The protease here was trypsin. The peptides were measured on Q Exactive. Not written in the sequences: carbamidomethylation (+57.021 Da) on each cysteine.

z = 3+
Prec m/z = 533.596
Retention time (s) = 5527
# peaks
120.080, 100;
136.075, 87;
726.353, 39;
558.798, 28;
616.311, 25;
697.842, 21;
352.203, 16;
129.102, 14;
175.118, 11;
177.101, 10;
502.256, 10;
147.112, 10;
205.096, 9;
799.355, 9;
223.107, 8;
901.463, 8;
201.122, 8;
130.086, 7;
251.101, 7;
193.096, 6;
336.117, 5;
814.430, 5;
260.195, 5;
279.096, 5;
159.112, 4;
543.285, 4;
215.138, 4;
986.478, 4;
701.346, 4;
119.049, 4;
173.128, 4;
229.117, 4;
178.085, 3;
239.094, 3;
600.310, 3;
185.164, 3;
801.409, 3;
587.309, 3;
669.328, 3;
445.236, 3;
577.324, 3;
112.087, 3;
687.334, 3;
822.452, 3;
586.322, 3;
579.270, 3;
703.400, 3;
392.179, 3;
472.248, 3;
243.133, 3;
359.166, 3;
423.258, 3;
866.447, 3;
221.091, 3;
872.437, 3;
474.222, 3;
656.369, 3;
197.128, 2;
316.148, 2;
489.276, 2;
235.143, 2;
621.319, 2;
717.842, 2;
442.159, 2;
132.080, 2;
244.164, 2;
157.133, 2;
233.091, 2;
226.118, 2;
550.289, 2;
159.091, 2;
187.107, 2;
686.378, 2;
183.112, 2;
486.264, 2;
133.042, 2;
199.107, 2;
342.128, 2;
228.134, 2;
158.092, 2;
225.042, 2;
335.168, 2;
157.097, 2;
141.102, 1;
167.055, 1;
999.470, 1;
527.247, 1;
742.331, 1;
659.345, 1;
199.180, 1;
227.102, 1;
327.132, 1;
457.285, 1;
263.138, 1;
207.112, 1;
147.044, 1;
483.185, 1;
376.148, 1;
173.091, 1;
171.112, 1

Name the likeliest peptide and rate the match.
FGYDINADVLCRR
P(correct): 99%

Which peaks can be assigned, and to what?
R-NH3 immonium (112.087); F immonium (120.080); C(cam) immonium (133.042); Y immonium (136.075); y1-NH3 (158.092); y1 (175.118); a2 (177.101); int. GY-CO (193.096); int. DI-CO (201.122); b2 (205.096); int. GY (221.091); int. IN (228.134); int. DI (229.117); int. YD-CO (251.101); int. YD (279.096); int. GYD (336.117); y5^2+ (352.203); int. YDI (392.179); y7^2+ (445.236); y3-NH3 (474.222); b4 (483.185); y8^2+ (502.256); y9-NH3^2+ (550.289); y9^2+ (558.798); y4-H2O (586.322); y4-NH3 (587.309); y10^2+ (616.311); y5-NH3 (686.378); y11^2+ (697.842); y5 (703.400); y12-NH3^2+ (717.842); y12^2+ (726.353); y7-NH3 (872.437); y8-NH3 (986.478)